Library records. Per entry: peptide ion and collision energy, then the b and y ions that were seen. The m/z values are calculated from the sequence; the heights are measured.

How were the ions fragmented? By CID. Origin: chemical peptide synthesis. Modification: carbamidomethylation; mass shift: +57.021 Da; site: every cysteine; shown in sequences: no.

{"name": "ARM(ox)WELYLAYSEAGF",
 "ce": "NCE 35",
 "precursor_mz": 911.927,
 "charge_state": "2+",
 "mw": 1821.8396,
 "msms": [[294.14,10,"y3"],[375.18,1,"b3"],[423.19,7,"y4"],[510.22,30,"y5"],[540.27,3,"b8^2+"],[561.26,16,"b4"],[575.79,11,"b9^2+"],[657.32,26,"b10^2+"],[673.28,59,"y6"],[690.30,23,"b5"],[700.84,13,"b11^2+"],[744.32,59,"y7"],[765.36,32,"b12^2+"],[800.88,69,"b13^2+"],[803.39,33,"b6"],[829.39,73,"b14^2+"],[857.40,38,"y8"],[876.41,17,"y14^2+"],[966.45,55,"b7"],[1020.47,31,"y9"],[1079.53,80,"b8"],[1133.55,13,"y10"],[1150.57,99,"b9"],[1262.59,3,"y11"],[1313.63,100,"b10"],[1400.67,18,"b11"],[1448.67,1,"y12"],[1529.71,14,"b12"],[1595.71,1,"y13"],[1657.77,2,"b14"]]}

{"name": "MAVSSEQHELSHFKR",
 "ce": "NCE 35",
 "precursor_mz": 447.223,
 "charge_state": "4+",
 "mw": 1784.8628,
 "msms": [[152.11,1,"y2^2+"],[175.12,52,"y1"],[196.45,1,"y4^3+"],[203.08,58,"b2"],[225.46,1,"y5^3+"],[225.64,1,"y3^2+"],[263.16,1,"y6^3+"],[294.17,3,"y4^2+"],[302.15,17,"b3"],[303.21,6,"y2"],[306.17,1,"y7^3+"],[337.69,4,"y5^2+"],[351.86,5,"y8^3+"],[389.19,28,"b4"],[394.23,14,"y6^2+"],[394.54,14,"y9^3+"],[435.69,100,"b8^2+"],[450.28,1,"y3"],[458.75,4,"y7^2+"],[466.57,25,"y11^3+"],[476.22,1,"b5"],[500.21,1,"b9^2+"],[527.28,12,"y8^2+"],[537.92,2,"b14^3+"],[587.34,3,"y4"],[591.31,7,"y9^2+"],[600.27,1,"b11^2+"],[605.26,4,"b6"],[655.83,8,"y10^2+"],[668.80,1,"b12^2+"],[674.37,1,"y5"],[699.35,38,"y11^2+"],[742.87,92,"y12^2+"],[787.46,1,"y6"],[792.40,1,"y13^2+"],[870.38,1,"b8"],[916.50,1,"y7"],[999.42,1,"b9"],[1053.56,1,"y8"],[1199.54,1,"b11"],[1310.66,1,"y10"]]}

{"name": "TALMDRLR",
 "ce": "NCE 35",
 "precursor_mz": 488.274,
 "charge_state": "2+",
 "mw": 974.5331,
 "msms": [[173.09,18,"b2"],[175.12,24,"y1"],[280.17,2,"y4^2+"],[286.18,19,"b3"],[288.20,24,"y2"],[344.68,1,"b6^2+"],[345.69,5,"y5^2+"],[401.22,5,"b7^2+"],[402.23,29,"y6^2+"],[417.22,4,"b4"],[437.75,12,"y7^2+"],[444.30,100,"y3"],[532.24,25,"b5"],[559.33,3,"y4"],[688.34,17,"b6"],[690.37,6,"y5"],[801.43,23,"b7"],[803.46,7,"y6"],[874.49,1,"y7"]]}

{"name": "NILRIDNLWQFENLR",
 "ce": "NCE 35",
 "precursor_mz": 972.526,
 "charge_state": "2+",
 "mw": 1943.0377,
 "msms": [[288.20,1,"y2"],[341.22,2,"b3"],[402.25,8,"y3"],[420.24,1,"b7^2+"],[496.75,2,"y7^2+"],[497.32,6,"b4"],[531.29,5,"y4"],[553.29,1,"y8^2+"],[569.82,1,"b9^2+"],[610.31,6,"y9^2+"],[610.40,6,"b5"],[633.85,2,"b10^2+"],[678.36,8,"y5"],[707.39,2,"b11^2+"],[724.37,3,"y11^2+"],[725.43,88,"b6"],[802.42,5,"y12^2+"],[806.42,14,"y6"],[828.93,7,"b13^2+"],[839.47,9,"b7"],[858.96,9,"y13^2+"],[885.47,5,"b14^2+"],[915.50,4,"y14^2+"],[952.56,11,"b8"],[992.49,13,"y7"],[1105.58,11,"y8"],[1138.64,12,"b9"],[1219.62,100,"y9"],[1266.70,11,"b10"],[1334.65,13,"y10"],[1413.76,5,"b11"],[1447.73,15,"y11"],[1542.81,15,"b12"],[1603.83,1,"y12"],[1656.85,3,"b13"],[1716.92,1,"y13"],[1769.93,4,"b14"]]}

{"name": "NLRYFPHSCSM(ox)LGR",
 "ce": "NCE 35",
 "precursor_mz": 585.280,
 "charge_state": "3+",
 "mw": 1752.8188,
 "msms": [[173.12,1,"y3^2+"],[175.12,1,"y1"],[192.62,1,"b3^2+"],[228.13,1,"b2"],[232.14,1,"y2"],[274.15,1,"b4^2+"],[290.15,1,"y5^2+"],[345.22,3,"y3"],[347.69,3,"b5^2+"],[370.16,1,"y6^2+"],[384.24,2,"b3"],[396.21,11,"b6^2+"],[413.68,2,"y7^2+"],[464.74,45,"b7^2+"],[482.21,3,"y8^2+"],[492.26,2,"y4"],[508.26,16,"b8^2+"],[530.74,10,"y9^2+"],[547.30,5,"b4"],[579.29,100,"y5"],[588.27,2,"b9^2+"],[604.27,1,"y10^2+"],[631.79,2,"b10^2+"],[685.80,5,"y11^2+"],[694.37,32,"b5"],[705.31,5,"b11^2+"],[739.32,18,"y6"],[761.85,2,"b12^2+"],[790.36,6,"b13^2+"],[791.42,8,"b6"],[826.35,43,"y7"],[928.48,8,"b7"],[963.41,4,"y8"],[1015.51,1,"b8"],[1060.47,1,"y9"],[1207.53,1,"y10"]]}

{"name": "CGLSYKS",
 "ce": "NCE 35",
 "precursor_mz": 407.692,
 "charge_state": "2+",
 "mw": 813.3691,
 "msms": [[218.06,24,"b2"],[234.14,14,"y2"],[299.17,3,"y5^2+"],[331.14,72,"b3"],[355.17,47,"b6^2+"],[397.21,26,"y3"],[418.18,10,"b4"],[484.24,100,"y4"],[581.24,27,"b5"],[597.32,37,"y5"],[654.35,10,"y6"],[709.33,26,"b6"]]}